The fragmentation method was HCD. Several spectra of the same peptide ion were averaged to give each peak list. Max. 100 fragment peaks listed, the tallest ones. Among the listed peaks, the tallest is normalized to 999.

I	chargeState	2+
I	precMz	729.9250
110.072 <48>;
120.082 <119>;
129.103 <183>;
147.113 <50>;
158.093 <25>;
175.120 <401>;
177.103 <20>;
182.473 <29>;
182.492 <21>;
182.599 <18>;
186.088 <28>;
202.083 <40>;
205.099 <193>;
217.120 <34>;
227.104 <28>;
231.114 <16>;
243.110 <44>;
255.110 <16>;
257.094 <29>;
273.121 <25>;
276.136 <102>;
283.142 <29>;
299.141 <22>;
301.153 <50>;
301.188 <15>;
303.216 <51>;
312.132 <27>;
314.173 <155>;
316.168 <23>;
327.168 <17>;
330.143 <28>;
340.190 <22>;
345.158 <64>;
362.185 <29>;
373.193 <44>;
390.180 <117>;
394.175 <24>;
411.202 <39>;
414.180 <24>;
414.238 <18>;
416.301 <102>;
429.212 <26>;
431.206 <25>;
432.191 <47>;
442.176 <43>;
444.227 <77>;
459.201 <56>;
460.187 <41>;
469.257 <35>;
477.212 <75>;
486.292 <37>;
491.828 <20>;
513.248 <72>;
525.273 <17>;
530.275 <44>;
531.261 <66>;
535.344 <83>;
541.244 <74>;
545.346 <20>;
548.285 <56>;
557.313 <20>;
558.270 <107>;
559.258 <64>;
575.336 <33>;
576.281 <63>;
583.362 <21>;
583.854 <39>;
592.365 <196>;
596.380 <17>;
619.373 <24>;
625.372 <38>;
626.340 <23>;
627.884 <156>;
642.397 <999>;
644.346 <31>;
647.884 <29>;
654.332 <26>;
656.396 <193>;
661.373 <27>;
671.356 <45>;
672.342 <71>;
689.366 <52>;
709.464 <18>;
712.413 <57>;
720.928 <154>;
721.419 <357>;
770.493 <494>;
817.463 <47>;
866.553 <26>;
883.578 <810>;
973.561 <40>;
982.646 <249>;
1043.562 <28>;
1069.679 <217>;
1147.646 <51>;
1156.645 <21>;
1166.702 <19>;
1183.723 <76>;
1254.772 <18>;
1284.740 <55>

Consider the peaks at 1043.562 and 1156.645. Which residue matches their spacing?
The match is leucine or isoleucine (L/I): gap 113.083, residue mass 113.084.

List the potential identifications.
FGANSVLKPEIKR (high)

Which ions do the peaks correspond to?
  120.082 imm(F)
  158.093 y1-NH3
  175.120 y1
  177.103 a2
  186.088 AN internal
  202.083 NS internal
  205.099 b2
  227.104 PE internal
  243.110 GAN internal
  255.110 ANS-H2O internal
  273.121 ANS internal
  276.136 b3
  283.142 NSV-H2O internal
  301.153 NSV internal
  303.216 y2
  330.143 GANS internal
  340.190 PEI internal
  362.185 a4
  390.180 b4
  414.238 NSVL internal
  416.301 y3
  459.201 b5-H2O
  460.187 b5-NH3
  477.212 b5
  491.828 y8(2+)
  535.344 y9(2+)
  545.346 y4
  548.285 a6
  558.270 b6-H2O
  559.258 b6-NH3
  576.281 b6
  583.362 y10-H2O(2+)
  583.854 y10-NH3(2+)
  592.365 y10(2+)
  619.373 y11-NH3(2+)
  625.372 y5-NH3
  627.884 y11(2+)
  642.397 y5
  647.884 y12-NH3(2+)
  656.396 y12(2+)
  661.373 a7
  671.356 b7-H2O
  672.342 b7-NH3
  689.366 b7
  720.928 parent-H2O(2+)
  721.419 parent-NH3(2+)
  770.493 y6
  817.463 b8
  866.553 y7-NH3
  883.578 y7
  982.646 y8
  1043.562 b10
  1069.679 y9
  1156.645 b11
  1166.702 y10-NH3
  1183.723 y10
  1254.772 y11
  1284.740 b12

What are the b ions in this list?
b2, b3, b4, b5, b6, b7, b8, b10, b11 and b12.

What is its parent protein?
Aerobic glycerol-3-phosphate dehydrogenase (glpD, P13035), residues 125 to 137.